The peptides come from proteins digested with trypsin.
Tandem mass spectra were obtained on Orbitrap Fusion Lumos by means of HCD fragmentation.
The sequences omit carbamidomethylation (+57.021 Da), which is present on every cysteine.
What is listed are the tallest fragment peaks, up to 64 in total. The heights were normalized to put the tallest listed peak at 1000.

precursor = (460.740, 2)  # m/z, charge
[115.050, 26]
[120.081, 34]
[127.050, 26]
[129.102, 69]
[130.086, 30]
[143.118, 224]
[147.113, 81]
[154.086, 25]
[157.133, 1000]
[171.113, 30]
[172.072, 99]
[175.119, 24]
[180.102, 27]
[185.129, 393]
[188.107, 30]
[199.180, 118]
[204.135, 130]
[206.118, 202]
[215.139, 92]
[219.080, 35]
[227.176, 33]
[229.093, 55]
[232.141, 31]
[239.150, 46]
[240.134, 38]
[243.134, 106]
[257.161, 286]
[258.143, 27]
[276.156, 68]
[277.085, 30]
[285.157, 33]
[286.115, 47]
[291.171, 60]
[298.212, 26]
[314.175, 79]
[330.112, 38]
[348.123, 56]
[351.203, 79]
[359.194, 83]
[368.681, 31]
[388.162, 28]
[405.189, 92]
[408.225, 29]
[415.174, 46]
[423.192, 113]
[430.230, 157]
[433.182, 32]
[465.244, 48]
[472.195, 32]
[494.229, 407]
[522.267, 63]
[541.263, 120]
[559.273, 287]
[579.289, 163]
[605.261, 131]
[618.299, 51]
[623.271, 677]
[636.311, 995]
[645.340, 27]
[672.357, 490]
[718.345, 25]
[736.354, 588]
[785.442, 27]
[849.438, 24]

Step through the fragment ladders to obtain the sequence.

In neutral form, the 2+ precursor at m/z 460.740 has a mass of 919.465 Da.

From a start of water plus a proton (19.018), the y ions read from the C-terminal end:
y1 147.113: +128.095 = K
y2 276.156: +129.043 = E
y3 423.192: +147.036 = M(+15.99)
y4 494.229: +71.037 = A
y5 623.271: +129.042 = E
y6 736.354: +113.083 = L/I
y7 849.438: +113.084 = L/I
Remainder from the last y ion to MH+: 71.03 = A

For the b series, read from the N-terminus and start from a proton (1.007):
b2 185.129: +184.122 = maybe A + L/I; order not shown
b3 298.212: +113.083 = L/I

Peptide: ALIEAM[Oxidation]EK | calculated mass: 919.468 Da. The masses do not tell L from I, so that choice is not read from the ladders.

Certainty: 99%
Fragment annotation: y1 +K (147.113); y2 +E (276.156); y3 +M[Oxidation] (423.192); y4 +A (494.229); y5 +E (623.271); y6 +I (736.354); y6^2 (368.681); y7 +L (849.438); b2 +AL (185.129); b3 +I (298.212); y1-H2O (129.102); y1-NH3 (130.086); y2-H2O (258.143); y3-CH4SO (359.194); y4-CH4SO (430.230); y5-CH4SO (559.273); y5-H2O (605.261); y6-CH4SO (672.357); y6-H2O (718.345); y7-CH4SO (785.442); a2 (157.133); int LI-CO (199.180); int IE-CO (215.139); int AM[Oxidation] (219.080); int LI (227.176); int IE (243.134); int M[Oxidation]E (277.085); int EAM[Oxidation]-H2O (330.112); int EAM[Oxidation] (348.123)